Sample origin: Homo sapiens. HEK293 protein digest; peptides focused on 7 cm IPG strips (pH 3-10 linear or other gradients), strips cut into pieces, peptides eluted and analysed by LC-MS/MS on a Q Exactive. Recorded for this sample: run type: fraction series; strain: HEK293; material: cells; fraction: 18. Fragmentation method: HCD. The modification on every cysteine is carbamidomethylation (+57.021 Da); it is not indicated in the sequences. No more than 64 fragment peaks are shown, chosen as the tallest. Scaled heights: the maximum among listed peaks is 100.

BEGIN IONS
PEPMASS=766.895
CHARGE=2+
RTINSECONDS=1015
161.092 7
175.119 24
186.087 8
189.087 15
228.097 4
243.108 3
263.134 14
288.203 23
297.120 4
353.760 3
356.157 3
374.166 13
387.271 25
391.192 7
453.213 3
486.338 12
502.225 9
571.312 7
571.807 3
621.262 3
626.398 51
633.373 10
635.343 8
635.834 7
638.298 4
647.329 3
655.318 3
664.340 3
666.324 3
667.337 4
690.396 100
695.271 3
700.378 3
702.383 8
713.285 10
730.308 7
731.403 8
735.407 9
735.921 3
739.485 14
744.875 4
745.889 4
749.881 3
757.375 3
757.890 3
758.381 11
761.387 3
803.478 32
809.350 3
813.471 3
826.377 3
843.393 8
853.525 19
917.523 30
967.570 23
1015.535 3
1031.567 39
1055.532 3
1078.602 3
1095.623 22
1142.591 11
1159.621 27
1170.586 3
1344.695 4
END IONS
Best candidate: TSGQQNNIGM(ox)VVIR, 0.99
Modifications: oxidation on M10
Share of listed intensity explained: 81%
Cleavages seen: 11 of 13
Protein match: Small nuclear ribonucleoprotein G (SNRPG, P62308)
Location: 50-63
Species: Homo sapiens
Neutral mass: 1531.775 Da
Order not fixed by the main ion series: T1-S2, G3-Q4
Peak annotations:
690.396: y6
626.398: y6-CH4SO
1031.567: y9
803.478: y7
917.523: y8
1159.621: y10
387.271: y3
175.119: y1
288.203: y2
967.570: y9-CH4SO
1095.623: y10-CH4SO
853.525: y8-CH4SO
189.087: b2
739.485: y7-CH4SO
374.166: b4
486.338: y4
1142.591: y10-NH3
758.381: precursor-NH3²⁺
713.285: b7-NH3
633.373: y5
502.225: b5
843.393: b8
186.087: int. GQ
161.092: a2
730.308: b7
635.834: y11-NH3²⁺
228.097: b3-H2O
1344.695: y12
571.807: y10-NH3²⁺
356.157: b4-H2O
664.340: y12-NH3²⁺
757.890: precursor-H2O²⁺
243.108: int. QN